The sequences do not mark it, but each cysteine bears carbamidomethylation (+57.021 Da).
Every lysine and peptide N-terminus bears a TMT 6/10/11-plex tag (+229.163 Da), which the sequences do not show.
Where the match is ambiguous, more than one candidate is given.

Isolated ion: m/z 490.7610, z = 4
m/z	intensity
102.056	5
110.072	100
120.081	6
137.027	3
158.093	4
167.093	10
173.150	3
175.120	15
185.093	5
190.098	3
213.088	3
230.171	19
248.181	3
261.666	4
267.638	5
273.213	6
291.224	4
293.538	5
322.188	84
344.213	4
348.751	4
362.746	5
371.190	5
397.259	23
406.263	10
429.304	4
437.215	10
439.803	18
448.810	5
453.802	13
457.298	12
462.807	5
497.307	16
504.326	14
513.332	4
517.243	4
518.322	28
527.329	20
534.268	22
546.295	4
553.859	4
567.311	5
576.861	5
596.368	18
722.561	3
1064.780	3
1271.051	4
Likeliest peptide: KHS(+79.97)LEVGHPDFR
Certainty: 0.99
Other contenders: n/a
Mods: phosphorylation on S3; Chemical formula: C79[13C]8H137N22[15N]2O25P; Calculated mass: 1959.0133 Da; Mass error: +0.8 ppm; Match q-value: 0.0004; Measured neutral mass: 1959.015 Da; Residues the ladder does not order: K1-H2, S3-E5, V6-H8
Fragment annotation:
* 110.072 = H immonium
* 322.188 = y2+
* 518.322 = b5-H3PO4++
* 397.259 = b3-H3PO4++
* 534.268 = y4+
* 230.171 = whole tag
* 596.368 = b7-H3PO4++
* 175.120 = y1+
* 453.802 = b4-H3PO4++
* 437.215 = y3+
* 120.081 = F immonium
* 267.638 = y4++
* 362.746 = b2++
* 567.311 = b5++
* 102.056 = E immonium
* 185.093 = internal PD-CO
* 517.243 = y4-NH3+
* 158.093 = y1-NH3+
* 213.088 = internal PD

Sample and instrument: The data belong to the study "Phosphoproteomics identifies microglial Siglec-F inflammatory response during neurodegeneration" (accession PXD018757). The biological source of the sample is Mus musculus. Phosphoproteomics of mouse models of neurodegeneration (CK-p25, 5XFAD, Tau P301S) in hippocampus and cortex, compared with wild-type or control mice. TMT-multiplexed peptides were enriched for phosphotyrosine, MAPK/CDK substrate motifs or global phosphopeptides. The sample: method: TMT labelled, phosphopeptide enrichment, LC-MS/MS. Digested with trypsin. Acquired with HCD fragmentation.